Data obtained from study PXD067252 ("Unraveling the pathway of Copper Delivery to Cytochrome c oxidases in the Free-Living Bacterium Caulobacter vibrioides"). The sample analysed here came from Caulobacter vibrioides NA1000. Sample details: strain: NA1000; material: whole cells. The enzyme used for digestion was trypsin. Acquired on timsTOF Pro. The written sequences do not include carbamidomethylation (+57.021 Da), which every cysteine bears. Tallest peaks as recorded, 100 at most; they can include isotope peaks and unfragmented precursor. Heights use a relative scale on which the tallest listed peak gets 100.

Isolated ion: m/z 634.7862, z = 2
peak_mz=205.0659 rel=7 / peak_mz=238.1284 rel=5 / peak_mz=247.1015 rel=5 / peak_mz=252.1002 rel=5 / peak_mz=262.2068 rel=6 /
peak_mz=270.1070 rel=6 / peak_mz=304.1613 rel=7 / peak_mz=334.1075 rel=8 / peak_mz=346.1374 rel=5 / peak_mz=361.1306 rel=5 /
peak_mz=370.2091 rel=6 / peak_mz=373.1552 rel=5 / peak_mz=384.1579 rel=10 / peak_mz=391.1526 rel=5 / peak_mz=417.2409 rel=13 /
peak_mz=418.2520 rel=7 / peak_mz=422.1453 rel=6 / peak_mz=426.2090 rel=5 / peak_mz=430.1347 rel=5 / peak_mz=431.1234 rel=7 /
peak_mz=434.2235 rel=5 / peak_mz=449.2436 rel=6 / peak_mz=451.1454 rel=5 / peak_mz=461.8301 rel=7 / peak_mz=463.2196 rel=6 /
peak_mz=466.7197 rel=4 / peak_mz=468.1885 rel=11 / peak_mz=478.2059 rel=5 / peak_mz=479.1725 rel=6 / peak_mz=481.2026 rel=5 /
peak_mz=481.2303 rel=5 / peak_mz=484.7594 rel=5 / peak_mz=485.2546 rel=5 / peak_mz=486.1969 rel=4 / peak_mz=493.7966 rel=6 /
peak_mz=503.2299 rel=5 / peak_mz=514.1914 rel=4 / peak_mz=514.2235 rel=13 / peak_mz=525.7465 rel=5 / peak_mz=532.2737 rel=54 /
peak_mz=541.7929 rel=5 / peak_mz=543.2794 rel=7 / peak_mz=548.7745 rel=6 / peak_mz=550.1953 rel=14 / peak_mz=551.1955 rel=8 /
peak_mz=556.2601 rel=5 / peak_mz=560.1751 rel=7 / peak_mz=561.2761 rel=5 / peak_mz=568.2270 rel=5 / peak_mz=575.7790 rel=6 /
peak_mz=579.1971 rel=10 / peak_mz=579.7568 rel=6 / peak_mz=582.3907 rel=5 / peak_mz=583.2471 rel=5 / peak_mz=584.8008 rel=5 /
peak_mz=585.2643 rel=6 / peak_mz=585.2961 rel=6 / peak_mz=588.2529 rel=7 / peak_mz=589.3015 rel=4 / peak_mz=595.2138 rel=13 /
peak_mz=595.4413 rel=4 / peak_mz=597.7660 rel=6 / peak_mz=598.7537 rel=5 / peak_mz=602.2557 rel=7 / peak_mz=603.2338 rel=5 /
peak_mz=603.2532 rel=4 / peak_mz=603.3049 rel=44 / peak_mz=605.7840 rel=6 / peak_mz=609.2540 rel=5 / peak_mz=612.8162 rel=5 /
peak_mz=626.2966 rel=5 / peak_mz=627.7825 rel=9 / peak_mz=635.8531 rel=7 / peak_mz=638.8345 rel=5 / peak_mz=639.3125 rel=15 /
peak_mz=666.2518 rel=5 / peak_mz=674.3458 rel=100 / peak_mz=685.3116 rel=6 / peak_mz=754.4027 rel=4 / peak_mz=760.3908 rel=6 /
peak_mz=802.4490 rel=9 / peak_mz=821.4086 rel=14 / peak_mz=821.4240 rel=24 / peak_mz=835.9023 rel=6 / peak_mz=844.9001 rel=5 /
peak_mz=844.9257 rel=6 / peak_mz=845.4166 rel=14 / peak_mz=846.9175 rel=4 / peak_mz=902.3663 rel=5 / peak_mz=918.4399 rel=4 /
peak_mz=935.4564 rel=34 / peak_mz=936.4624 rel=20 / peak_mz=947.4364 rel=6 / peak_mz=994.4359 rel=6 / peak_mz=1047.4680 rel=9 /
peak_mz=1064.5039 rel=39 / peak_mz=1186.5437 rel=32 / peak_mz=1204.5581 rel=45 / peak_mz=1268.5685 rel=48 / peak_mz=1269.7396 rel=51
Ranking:
#1 GM[+15.9949]ENFAADLER	90%
Calculated mass: 1267.5503 Da
Precursor mass error: +5.9 ppm
Protein's organism: Caulobacter vibrioides
Neutral mass: 1267.558 Da
Order not shown by the fragments: G1-M2, E10-R11
Peak annotations: 304.1613 y2, 417.2409 y3, 532.2737 y4, 603.3049 y5, 674.3458 y6, 821.4086 y7, 935.4564 y8, 1064.5039 y9, 205.0659 b2, 334.1075 b3, 595.2138 b5, 666.2518 b6, 585.2961 y5-H2O, 918.4399 y8-NH3, 1047.4680 y9-NH3, 597.7660 y10-NH3²⁺, 270.1070 b3-CH4SO, 430.1347 b4-H2O, 431.1234 b4-NH3, 602.2557 b6-CH4SO, 936.4624 y8 iso1